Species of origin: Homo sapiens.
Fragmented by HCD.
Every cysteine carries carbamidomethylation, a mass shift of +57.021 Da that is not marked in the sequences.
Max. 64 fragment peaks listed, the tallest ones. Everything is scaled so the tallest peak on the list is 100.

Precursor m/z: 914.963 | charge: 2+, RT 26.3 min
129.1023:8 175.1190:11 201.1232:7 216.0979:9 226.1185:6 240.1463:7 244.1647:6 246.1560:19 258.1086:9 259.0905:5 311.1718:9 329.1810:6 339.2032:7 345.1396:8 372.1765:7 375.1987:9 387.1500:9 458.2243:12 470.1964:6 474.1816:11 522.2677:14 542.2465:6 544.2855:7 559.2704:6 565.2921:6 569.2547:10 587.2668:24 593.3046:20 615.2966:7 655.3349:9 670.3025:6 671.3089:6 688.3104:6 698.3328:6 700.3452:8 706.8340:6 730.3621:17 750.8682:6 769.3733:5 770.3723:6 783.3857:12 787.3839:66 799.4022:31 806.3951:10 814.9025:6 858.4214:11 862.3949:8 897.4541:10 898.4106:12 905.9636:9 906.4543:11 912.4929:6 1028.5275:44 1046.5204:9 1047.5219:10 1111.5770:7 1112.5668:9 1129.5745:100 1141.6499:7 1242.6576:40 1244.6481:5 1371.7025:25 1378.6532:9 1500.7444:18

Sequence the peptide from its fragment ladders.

The precursor is at m/z 914.963, its charge is 2+, and its neutral mass is 1827.911 Da.

y series (read from the C-terminus; start 19.018, water plus a proton):
y1 175.1190: +156.1012 = R
y2 246.1560: +71.0370 = A
y3 375.1987: +129.0427 = E
y4 522.2677: +147.0690 = F
y5 593.3046: +71.0369 = A
y6 730.3621: +137.0575 = H
y7 787.3839: +57.0218 = G
y9 1028.5275: +241.1436 = perhaps L/I + Q (order unknown)
y10 1129.5745: +101.0470 = T
y11 1242.6576: +113.0831 = L/I
y12 1371.7025: +129.0449 = E
y13 1500.7444: +129.0419 = E
MH+ minus the last y ion: 328.17 = a gap of unknown composition

Reading from the N-terminal end, the b series starts at a proton (1.007):
b2 201.1232: +200.1159 = perhaps L/I + S, or T + V (order unknown)
b3 329.1810: +128.0578 = Q
b4 458.2243: +129.0433 = E
b5 587.2668: +129.0425 = E
b6 700.3452: +113.0784 = L/I

Putting the steps together: (200.1159 Da)QEELT(241.1436 Da)GHAFEAR. This is not a full sequence. L = Leu or Ile.

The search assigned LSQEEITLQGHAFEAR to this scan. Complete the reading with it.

200.1159 = LS (calculated 200.116)
241.1436 = LQ (calculated 241.143)
Its calculated mass is 1827.912 Da, and the precursor gives 1827.911.

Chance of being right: 99%
Fragment ions:
| m/z | ion |
|---|---|
| 175.1190 | y1 |
| 201.1232 | b2 |
| 216.0979 | internal SQ |
| 246.1560 | y2 |
| 258.1086 | internal QE |
| 259.0905 | internal EE |
| 311.1718 | b3-H2O |
| 329.1810 | b3 |
| 345.1396 | internal SQE |
| 372.1765 | internal EEI |
| 375.1987 | y3 |
| 387.1500 | internal QEE |
| 458.2243 | b4 |
| 474.1816 | internal SQEE |
| 522.2677 | y4 |
| 559.2704 | a5 |
| 565.2921 | y10++ |
| 569.2547 | b5-H2O |
| 587.2668 | b5 |
| 593.3046 | y5 |
| 700.3452 | b6 |
| 730.3621 | y6 |
| 750.8682 | y13++ |
| 769.3733 | y7-H2O |
| 783.3857 | b7-H2O |
| 787.3839 | y7 |
| 806.3951 | y14-NH3++ |
| 814.9025 | y14++ |
| 858.4214 | y15++ |
| 897.4541 | b8-NH3 |
| 898.4106 | y8-NH3 |
| 905.9636 | parent-H2O++ |
| 906.4543 | parent-NH3++ |
| 1028.5275 | y9 |
| 1129.5745 | y10 |
| 1242.6576 | y11 |
| 1371.7025 | y12 |
| 1500.7444 | y13 |